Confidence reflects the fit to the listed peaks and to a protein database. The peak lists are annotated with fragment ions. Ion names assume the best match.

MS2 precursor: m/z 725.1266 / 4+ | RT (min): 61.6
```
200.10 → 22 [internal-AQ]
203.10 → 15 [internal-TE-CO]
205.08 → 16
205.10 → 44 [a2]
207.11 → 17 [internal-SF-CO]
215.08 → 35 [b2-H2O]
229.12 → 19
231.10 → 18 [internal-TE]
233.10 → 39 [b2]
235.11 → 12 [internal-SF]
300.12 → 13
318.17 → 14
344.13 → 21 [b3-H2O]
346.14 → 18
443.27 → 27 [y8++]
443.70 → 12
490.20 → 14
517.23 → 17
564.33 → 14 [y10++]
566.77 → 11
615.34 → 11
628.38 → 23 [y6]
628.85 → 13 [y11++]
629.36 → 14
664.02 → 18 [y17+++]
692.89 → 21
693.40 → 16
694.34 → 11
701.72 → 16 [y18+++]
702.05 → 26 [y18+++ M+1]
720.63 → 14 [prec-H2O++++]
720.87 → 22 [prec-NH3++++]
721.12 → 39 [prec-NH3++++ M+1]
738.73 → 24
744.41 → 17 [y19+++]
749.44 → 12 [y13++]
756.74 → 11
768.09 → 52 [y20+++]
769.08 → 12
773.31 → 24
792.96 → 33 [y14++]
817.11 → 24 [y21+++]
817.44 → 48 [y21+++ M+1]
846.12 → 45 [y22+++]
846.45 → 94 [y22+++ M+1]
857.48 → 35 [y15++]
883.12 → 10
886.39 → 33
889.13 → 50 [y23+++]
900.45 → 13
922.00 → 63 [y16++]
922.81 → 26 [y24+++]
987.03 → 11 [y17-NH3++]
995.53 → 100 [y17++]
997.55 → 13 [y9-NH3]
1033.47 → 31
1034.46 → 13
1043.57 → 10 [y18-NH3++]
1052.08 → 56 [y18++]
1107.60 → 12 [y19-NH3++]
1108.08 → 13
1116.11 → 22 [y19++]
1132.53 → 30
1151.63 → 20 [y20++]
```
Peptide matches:
1. MTESFAQLFEESLKEIETRPGSIVR | 99%
Modified residues: none
Elemental formula: C127H205N33O42S
Explained intensity: 74%
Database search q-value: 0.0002
Measured neutral mass: 2896.477 Da

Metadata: The digestion used trypsin. Fragmentation used: HCD.